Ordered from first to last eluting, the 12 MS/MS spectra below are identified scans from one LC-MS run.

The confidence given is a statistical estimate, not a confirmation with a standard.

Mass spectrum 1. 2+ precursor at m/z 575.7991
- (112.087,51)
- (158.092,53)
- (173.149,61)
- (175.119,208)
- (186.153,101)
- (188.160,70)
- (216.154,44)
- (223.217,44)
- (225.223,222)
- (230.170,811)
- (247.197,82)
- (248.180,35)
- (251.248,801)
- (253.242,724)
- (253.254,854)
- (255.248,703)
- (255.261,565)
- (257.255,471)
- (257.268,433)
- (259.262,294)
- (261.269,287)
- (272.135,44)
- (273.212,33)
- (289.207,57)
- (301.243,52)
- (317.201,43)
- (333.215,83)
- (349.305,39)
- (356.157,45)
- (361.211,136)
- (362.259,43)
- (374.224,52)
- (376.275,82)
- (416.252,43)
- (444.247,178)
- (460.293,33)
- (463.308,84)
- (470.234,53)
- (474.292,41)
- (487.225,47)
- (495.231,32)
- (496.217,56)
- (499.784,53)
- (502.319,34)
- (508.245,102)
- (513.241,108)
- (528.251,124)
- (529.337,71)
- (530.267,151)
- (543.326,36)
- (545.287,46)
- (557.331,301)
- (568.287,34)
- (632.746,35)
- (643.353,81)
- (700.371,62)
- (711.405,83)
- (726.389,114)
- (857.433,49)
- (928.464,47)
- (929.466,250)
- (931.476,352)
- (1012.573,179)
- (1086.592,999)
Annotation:
ion	m/z
y1	175.119
y5	530.267
y6	643.353
b1	361.211
b2	508.245
y1-NH3	158.092
y2-NH3	272.135
y5-NH3	513.241
y7-CH4SO	726.389
b2-CH4SO	444.247
b3-CH4SO	557.331
b4-H2O	700.371
b5-CH4SO	711.405
a1	333.215
imm. R-NH3	112.087
tag ion	230.170
Sequence: (+229.16)-MM(+15.99)LPGSNR 90%
Mods: a TMT 6/10/11-plex tag on the N-terminus and oxidation on M2
Formula: C44[13C]4H84N13[15N]O14S2
Theoretical neutral mass: 1149.5837 Da
Share of listed intensity explained: 22%
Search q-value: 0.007
Source protein: Proteasome subunit alpha type (KIW84_012258, A0A9D5BHA0)
Position in protein: 81-88
Taxon: Pisum sativum

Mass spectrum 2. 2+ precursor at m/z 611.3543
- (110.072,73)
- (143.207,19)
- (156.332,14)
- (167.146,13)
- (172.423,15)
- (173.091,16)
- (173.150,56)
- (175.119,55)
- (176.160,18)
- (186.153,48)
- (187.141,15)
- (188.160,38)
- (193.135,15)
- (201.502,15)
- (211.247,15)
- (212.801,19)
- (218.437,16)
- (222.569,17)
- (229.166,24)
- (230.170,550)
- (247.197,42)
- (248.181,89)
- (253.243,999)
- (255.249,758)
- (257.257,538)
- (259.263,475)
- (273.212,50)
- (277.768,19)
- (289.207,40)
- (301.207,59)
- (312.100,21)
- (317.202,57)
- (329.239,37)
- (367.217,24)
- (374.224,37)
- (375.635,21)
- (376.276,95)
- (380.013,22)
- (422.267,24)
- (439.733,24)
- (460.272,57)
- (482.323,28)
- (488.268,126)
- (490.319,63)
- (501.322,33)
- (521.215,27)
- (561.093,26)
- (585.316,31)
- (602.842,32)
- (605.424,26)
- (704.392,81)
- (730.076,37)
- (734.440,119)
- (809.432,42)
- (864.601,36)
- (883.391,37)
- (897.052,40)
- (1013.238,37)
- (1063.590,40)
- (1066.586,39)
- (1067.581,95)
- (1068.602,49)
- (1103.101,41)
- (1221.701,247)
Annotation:
ion	m/z
y1	376.276
y2	490.319
y4	734.440
b1	317.202
b2	374.224
b3	488.268
b4	585.316
a1	289.207
a3	460.272
precursor-NH3²⁺	602.842
precursor	1221.701
tag ion	230.170
Sequence: (+229.16)-SGNPFNK(+229.16) 90%
Mods: a TMT 6/10/11-plex tag on the N-terminus and a TMT 6/10/11-plex tag on K7
Formula: C49[13C]8H90N12[15N]2O15
Theoretical neutral mass: 1220.6919 Da
Share of listed intensity explained: 25%
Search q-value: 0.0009
Source protein: protein-tyrosine-phosphatase (KIW84_032683, A0A9D4XVY8)
Position in protein: 282-288
Taxon: Pisum sativum

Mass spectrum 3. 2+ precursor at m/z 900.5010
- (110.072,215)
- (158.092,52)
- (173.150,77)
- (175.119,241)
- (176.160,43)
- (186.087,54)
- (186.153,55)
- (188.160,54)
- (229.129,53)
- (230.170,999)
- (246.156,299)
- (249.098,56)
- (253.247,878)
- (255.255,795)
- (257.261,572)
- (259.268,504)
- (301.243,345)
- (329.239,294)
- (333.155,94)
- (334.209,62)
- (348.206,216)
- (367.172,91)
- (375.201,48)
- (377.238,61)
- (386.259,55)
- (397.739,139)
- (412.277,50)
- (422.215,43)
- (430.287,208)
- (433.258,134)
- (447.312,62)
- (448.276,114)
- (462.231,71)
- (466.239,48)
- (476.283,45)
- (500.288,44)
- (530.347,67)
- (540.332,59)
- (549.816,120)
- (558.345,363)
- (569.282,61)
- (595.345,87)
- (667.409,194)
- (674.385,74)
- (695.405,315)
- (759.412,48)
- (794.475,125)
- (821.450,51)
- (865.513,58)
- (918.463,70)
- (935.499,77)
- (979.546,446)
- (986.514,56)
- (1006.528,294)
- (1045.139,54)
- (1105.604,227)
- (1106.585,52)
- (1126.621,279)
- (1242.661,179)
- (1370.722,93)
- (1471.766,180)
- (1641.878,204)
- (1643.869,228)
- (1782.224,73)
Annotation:
ion	m/z
y1	175.119
y2	246.156
y3	375.201
y4	462.231
y6	674.385
y7	821.450
y8	935.499
y9	1006.528
y10	1105.604
y11	1242.661
y12	1370.722
y13	1471.766
b1	329.239
b2	430.287
b3	558.345
b4	695.405
b5	794.475
b6	865.513
b7	979.546
b8	1126.621
y1-NH3	158.092
y2-NH3	229.129
y8-NH3	918.463
b2-H2O	412.277
b3-H2O	540.332
a1	301.243
a3	530.347
a4	667.409
int AN	186.087
int ANF	333.155
int TQH	367.172
int HVAN	422.215
int TQHV	466.239
imm. H	110.072
tag ion	230.170
Sequence: (+229.16)-VTQHVANFLVSEAR 99%
Mods: a TMT 6/10/11-plex tag on the N-terminus
Formula: C77[13C]4H131N22[15N]O23
Theoretical neutral mass: 1798.9893 Da
Share of listed intensity explained: 56%
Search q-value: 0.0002
Source protein: folate gamma-glutamyl hydrolase (KIW84_056597, A0A9D4X0Z7)
Position in protein: 284-297
Taxon: Pisum sativum

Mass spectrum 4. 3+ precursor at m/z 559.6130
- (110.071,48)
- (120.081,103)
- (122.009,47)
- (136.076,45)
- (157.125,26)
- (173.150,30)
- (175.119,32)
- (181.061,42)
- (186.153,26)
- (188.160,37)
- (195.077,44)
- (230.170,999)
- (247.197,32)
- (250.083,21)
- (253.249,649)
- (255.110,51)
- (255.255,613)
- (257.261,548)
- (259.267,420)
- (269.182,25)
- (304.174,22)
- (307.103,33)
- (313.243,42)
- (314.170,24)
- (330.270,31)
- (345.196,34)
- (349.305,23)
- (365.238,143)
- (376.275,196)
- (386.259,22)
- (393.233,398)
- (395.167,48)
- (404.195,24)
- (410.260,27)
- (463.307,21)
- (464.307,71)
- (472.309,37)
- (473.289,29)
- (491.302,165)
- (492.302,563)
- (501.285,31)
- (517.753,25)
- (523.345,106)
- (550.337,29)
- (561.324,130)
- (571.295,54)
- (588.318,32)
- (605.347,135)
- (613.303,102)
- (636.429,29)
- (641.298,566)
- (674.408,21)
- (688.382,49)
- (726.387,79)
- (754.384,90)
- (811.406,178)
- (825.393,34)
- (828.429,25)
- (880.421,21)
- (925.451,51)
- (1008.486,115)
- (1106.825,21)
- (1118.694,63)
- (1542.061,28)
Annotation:
ion	m/z
y2	491.302
y3	605.347
b1	393.233
b2	492.302
b3	641.298
b4	754.384
b5	811.406
b6	925.451
y2-H2O	473.289
y3-NH3	588.318
y4-CH4SO	688.382
b7-CH4SO	1008.486
a1	365.238
a2	464.307
a3	613.303
a4	726.387
imm. Y	136.076
tag ion	230.170
Sequence: [+229.1629]-YVC[+45.9877]LGNM[+15.9949]NK[+229.1629]D 90%
Source protein: Succinate-semialdehyde dehydrogenase (KIW84_010327, A0A9D4YJN2)
Position in protein: 566-575
Taxon: Pisum sativum

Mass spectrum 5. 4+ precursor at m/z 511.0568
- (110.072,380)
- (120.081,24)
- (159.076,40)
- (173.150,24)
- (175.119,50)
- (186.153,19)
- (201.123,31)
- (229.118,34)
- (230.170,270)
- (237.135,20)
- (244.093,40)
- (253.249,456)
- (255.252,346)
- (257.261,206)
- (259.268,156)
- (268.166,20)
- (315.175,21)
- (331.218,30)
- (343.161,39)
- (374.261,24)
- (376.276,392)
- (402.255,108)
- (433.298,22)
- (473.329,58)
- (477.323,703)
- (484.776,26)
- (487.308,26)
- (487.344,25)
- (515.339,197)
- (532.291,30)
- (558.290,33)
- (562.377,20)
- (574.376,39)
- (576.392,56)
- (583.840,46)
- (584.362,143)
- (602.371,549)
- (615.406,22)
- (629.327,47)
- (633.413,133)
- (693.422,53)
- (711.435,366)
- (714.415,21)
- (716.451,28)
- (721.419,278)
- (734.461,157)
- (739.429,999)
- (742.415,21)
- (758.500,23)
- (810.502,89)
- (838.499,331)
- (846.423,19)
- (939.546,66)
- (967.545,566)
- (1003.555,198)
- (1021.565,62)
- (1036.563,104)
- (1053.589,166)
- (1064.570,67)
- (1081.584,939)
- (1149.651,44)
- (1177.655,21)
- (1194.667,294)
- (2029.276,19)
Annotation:
ion	m/z
y1	376.276
y2	477.323
y3	576.392
y4	633.413
y5	734.461
b1	331.218
b2	402.255
b3	515.339
b4	602.371
b5	739.429
b6	838.499
b7	967.545
b8	1081.584
b9	1194.667
y4-H2O	615.406
y5-H2O	716.451
b4-H2O	584.362
b5-H2O	721.419
b8-H2O²⁺	532.291
a2	374.261
a3	487.344
a4	574.376
a5	711.435
a6	810.502
a7	939.546
a8	1053.589
int TG	159.076
int LS	201.123
int VE	229.118
int HV	237.135
int EN	244.093
int VEN	343.161
imm. H	110.072
tag ion	230.170
Sequence: (+229.16)-TALSHVENLITGVTK(+229.16) 99%
Mods: a TMT 6/10/11-plex tag on the N-terminus and a TMT 6/10/11-plex tag on K15
Formula: C85[13C]8H159N21[15N]2O27
Theoretical neutral mass: 2040.1985 Da
Share of listed intensity explained: 77%
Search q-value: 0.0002

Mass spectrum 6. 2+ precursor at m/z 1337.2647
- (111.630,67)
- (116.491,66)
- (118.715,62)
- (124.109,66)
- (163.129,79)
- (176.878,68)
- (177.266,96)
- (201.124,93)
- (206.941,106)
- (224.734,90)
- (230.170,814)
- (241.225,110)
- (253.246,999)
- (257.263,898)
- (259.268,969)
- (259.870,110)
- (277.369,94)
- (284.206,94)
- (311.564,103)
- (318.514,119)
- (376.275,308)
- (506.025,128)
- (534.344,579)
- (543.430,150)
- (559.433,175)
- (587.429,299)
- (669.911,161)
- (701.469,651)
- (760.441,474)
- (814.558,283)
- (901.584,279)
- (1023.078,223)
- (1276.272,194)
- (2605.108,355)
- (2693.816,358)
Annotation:
ion	m/z
y1	376.275
y3	534.344
y5	760.441
b1	587.429
b2	701.469
b3	814.558
b4	901.584
a1	559.433
tag ion	230.170
Sequence: (+229.16)-K(+229.16)NISPPLEWYNLPEGTK(+229.16) 90%
Mods: a TMT 6/10/11-plex tag on the N-terminus, a TMT 6/10/11-plex tag on K1 and a TMT 6/10/11-plex tag on K17
Formula: C116[13C]12H200N25[15N]3O33
Theoretical neutral mass: 2672.5146 Da
Share of listed intensity explained: 40%
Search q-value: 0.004
Source protein: Uncharacterized protein (KIW84_076665, A0A9D5A3S9)
Position in protein: 35-51
Taxon: Pisum sativum

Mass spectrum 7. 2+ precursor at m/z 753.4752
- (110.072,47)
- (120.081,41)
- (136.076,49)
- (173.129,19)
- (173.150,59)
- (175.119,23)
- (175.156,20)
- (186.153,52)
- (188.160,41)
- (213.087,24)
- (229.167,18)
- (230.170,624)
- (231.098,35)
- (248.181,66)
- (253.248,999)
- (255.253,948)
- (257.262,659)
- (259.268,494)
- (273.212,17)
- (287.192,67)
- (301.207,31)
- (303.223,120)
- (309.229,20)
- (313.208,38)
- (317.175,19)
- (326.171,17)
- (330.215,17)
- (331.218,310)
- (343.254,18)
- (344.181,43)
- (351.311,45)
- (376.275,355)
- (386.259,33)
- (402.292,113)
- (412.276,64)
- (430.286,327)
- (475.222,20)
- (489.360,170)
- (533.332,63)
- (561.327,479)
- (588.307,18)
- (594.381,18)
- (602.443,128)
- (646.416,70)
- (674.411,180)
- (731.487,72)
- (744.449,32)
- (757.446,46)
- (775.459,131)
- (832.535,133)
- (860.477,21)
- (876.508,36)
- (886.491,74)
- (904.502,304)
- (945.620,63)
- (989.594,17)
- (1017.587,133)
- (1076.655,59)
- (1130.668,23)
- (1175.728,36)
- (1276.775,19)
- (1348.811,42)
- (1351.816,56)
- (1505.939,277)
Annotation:
ion	m/z
y1	376.275
y2	489.360
y3	602.443
y4	731.487
y5	832.535
y6	945.620
y7	1076.655
y8	1175.728
b1	331.218
b2	430.286
b3	561.327
b4	674.411
b5	775.459
b6	904.502
b7	1017.587
b8	1130.668
b2-H2O	412.276
b5-H2O	757.446
b6-H2O	886.491
a1	303.223
a2	402.292
a3	533.332
a4	646.416
a6	876.508
a7	989.594
precursor	1505.939
int ITE-H2O	326.171
int ITE	344.181
int MITE	475.222
tag ion	230.170
Sequence: (+229.16)-TVMITELIK(+229.16) 99%
Mods: a TMT 6/10/11-plex tag on the N-terminus and a TMT 6/10/11-plex tag on K9
Formula: C63[13C]8H126N12[15N]2O18S
Theoretical neutral mass: 1504.9304 Da
Share of listed intensity explained: 52%
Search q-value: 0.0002

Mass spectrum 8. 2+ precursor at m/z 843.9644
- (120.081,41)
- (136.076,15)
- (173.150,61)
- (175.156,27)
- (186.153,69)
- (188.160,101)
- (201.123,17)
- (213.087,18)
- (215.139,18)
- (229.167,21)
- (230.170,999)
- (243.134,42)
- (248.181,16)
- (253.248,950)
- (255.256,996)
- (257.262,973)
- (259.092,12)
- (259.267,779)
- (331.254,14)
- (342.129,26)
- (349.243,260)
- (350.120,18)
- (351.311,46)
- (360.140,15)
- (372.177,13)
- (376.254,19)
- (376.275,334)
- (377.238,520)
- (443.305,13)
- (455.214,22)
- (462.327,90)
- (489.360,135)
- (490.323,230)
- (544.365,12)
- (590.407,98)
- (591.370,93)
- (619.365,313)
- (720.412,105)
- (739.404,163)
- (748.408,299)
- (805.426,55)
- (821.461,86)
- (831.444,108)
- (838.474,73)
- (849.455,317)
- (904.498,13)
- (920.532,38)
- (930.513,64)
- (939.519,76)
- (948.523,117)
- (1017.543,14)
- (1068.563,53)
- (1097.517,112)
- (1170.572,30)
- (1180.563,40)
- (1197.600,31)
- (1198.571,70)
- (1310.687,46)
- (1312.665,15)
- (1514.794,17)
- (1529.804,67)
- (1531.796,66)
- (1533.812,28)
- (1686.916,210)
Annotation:
ion	m/z
y1	376.275
y2	489.360
y3	590.407
y4	739.404
y5	838.474
y6	939.519
y7	1068.563
y8	1197.600
y9	1310.687
b1	377.238
b2	490.323
b3	619.365
b4	748.408
b5	849.455
b6	948.523
b7	1097.517
b8	1198.571
b5-H2O	831.444
b6-H2O	930.513
b8-H2O	1180.563
a1	349.243
a2	462.327
a3	591.370
a4	720.412
a5	821.461
a6	920.532
a8	1170.572
precursor	1686.916
int EET-H2O	342.129
int TVC[+45.9877]	350.120
int EET	360.140
int LEE	372.177
imm. F	120.081
tag ion	230.170
Sequence: [+229.1629]-FLEETVC[+45.9877]TLK[+229.1629] 90%

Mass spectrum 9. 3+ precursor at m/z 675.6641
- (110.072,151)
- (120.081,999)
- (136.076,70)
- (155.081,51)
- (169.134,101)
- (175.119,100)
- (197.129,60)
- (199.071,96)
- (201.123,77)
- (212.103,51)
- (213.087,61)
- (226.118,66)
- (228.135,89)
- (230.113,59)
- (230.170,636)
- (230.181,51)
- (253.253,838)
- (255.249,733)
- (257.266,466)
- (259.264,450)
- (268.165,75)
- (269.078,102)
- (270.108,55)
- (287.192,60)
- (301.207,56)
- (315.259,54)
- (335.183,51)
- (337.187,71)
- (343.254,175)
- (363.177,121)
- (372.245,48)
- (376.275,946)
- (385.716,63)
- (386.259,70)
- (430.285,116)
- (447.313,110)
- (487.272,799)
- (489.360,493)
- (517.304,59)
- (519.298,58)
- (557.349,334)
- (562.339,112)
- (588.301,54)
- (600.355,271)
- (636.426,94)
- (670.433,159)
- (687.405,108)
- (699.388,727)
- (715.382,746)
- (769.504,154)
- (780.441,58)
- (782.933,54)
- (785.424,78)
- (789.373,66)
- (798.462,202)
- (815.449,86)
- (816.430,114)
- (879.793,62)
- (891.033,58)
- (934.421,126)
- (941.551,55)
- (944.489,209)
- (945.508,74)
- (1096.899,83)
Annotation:
ion	m/z
y1	376.275
y2	489.360
y3	636.426
y4	785.424
y5	934.421
b1	301.207
b2	372.245
b3	487.272
b4	600.355
b5	715.382
b6	816.430
b7	944.489
imm. F	120.081
tag ion	230.170
Sequence: [+229.1629]-AADLDTQFC[+45.9877]C[+45.9877]FLK[+229.1629] 90%
Source protein: Protein transport protein Sec24-like At4g32640 (KIW84_066222, A0A9D4WF72)
Position in protein: 831-843
Taxon: Pisum sativum

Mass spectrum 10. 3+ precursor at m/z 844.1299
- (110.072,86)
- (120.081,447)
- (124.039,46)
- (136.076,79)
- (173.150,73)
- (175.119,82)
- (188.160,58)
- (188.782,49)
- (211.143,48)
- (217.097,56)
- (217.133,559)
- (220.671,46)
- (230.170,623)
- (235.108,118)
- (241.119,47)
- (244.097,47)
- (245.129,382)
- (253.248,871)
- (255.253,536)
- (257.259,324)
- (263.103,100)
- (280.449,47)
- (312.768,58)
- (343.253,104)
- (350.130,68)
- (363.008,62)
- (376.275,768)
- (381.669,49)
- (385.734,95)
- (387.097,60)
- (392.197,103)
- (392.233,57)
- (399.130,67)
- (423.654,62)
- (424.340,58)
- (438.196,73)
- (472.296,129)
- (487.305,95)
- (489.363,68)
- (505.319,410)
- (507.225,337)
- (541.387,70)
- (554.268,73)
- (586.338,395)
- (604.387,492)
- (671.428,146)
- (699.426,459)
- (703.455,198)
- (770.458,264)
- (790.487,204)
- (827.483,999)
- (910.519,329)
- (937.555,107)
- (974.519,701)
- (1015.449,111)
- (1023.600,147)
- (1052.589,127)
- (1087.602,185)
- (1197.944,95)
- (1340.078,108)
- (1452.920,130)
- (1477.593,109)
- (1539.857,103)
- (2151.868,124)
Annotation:
ion	m/z
y1	376.275
y2	505.319
y3	604.387
y4	703.455
y5	790.487
y6	937.555
y7	1052.589
b1	343.253
b2	472.296
b3	586.338
b4	699.426
b5	770.458
b6	827.483
b7	974.519
b8	1087.602
y2-H2O	487.305
b7-CH4SO	910.519
b8-CH4SO	1023.600
a4	671.428
int IP	211.143
int FS-H2O	217.097
int PF-CO	217.133
int FS	235.108
int PF	245.129
int FD	263.103
int PFF	392.197
int PFFD	507.225
imm. F	120.081
tag ion	230.170
Sequence: (+229.16)-IENLAGM(+15.99)IPFFDFSVVEK(+229.16) 99%
Mods: a TMT 6/10/11-plex tag on the N-terminus, oxidation on M7 and a TMT 6/10/11-plex tag on K18
Formula: C113[13C]8H186N22[15N]2O32S
Theoretical neutral mass: 2529.3595 Da
Share of listed intensity explained: 69%
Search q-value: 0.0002
Source protein: Eukaryotic translation initiation factor 3 subunit A (KIW84_031807, A0A9D4XU20)
Position in protein: 467-484
Taxon: Pisum sativum

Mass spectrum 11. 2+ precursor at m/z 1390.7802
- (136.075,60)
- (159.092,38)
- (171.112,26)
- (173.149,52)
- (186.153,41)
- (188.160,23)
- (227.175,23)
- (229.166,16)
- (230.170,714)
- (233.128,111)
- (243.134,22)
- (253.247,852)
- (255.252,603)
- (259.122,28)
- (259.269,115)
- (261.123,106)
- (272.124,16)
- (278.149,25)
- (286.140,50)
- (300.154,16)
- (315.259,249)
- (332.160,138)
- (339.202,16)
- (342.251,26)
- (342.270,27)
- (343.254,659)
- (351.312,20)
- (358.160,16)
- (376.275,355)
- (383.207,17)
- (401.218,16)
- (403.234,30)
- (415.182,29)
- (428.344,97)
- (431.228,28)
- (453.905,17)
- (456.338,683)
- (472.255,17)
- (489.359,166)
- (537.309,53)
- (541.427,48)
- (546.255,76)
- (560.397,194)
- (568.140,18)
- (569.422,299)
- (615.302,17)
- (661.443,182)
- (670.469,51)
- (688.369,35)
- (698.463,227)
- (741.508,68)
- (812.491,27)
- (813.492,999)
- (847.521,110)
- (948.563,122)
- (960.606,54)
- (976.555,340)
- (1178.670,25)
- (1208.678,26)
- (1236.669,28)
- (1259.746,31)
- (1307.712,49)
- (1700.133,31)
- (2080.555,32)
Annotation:
ion	m/z
y1	376.275
y2	489.359
y3	560.397
y4	661.443
y5	847.521
y6	960.606
y9	1259.746
b1	343.254
b2	456.338
b3	569.422
b4	698.463
b5	813.492
b6	976.555
b8	1236.669
b9	1307.712
a1	315.259
a2	428.344
a3	541.427
a4	670.469
a6	948.563
a8	1208.678
int AV	171.112
int LI	227.175
int YP-CO	233.128
int IE	243.134
int YP	261.123
int VDG	272.124
int AVD	286.140
int GLE	300.154
int PYA	332.160
int IED	358.160
int IWT-H2O	383.207
int IWT	401.218
int DGLE	415.182
int PYAV	431.228
int IWTA	472.255
int PYAVD	546.255
imm. Y	136.075
imm. W	159.092
tag ion	230.170
Sequence: (+229.16)-LLIEDYPYAVDGLEIWTAIK(+229.16) 99%
Mods: a TMT 6/10/11-plex tag on the N-terminus and a TMT 6/10/11-plex tag on K20
Formula: C127[13C]8H208N24[15N]2O36
Theoretical neutral mass: 2779.5454 Da
Share of listed intensity explained: 75%
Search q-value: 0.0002

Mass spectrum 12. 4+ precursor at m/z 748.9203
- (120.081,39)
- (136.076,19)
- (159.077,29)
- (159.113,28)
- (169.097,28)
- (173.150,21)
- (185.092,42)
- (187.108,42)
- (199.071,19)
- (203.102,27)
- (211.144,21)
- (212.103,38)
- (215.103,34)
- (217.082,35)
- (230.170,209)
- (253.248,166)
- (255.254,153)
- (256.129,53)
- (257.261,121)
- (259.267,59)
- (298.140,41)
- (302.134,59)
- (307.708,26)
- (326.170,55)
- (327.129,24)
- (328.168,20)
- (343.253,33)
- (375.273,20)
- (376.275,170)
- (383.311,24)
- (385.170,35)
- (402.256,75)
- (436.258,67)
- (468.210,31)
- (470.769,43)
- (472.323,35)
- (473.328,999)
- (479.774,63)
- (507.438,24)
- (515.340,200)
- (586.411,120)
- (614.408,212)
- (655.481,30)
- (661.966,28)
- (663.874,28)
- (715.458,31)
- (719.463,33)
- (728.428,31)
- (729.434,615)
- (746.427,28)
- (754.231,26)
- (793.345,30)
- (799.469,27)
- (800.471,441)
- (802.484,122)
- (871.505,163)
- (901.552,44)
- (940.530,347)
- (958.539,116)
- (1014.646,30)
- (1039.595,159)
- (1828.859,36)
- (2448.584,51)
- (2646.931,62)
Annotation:
ion	m/z
y1	376.275
y2	473.328
y3	586.411
y4	715.458
y5	802.484
y6	901.552
y7	1014.646
b2	402.256
b3	515.340
b4	614.408
b5	729.434
b6	800.471
b7	871.505
b8	958.539
b8-H2O	940.530
b9-H2O	1039.595
int AS	159.077
int SV-CO	159.113
int SV-H2O	169.097
int TT-H2O	185.092
int SV	187.108
int SE-H2O	199.071
int TT	203.102
int LP	211.144
int VD	215.103
int SE	217.082
int TEA	302.134
tag ion	230.170
Sequence: (+229.16)-TALVDAASVSSLMTTTEAIVSELPK(+229.16) 99%
Mods: a TMT 6/10/11-plex tag on the N-terminus and a TMT 6/10/11-plex tag on K25
Formula: C125[13C]8H228N28[15N]2O44S
Theoretical neutral mass: 2991.6455 Da
Share of listed intensity explained: 73%
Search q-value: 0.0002
Source protein: Chaperonin CPN60-2, mitochondrial (KIW84_064628, A0A9D5A8F9)
Position in protein: 534-558
Taxon: Pisum sativum

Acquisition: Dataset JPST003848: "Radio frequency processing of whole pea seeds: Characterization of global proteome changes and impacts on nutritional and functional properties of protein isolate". Sample organism: Lathyrus oleraceus subsp. oleraceus. Recorded for this sample: material: seed protein isolate. Protein digestion was performed with trypsin. Measurements were performed with Q Exactive as the instrument.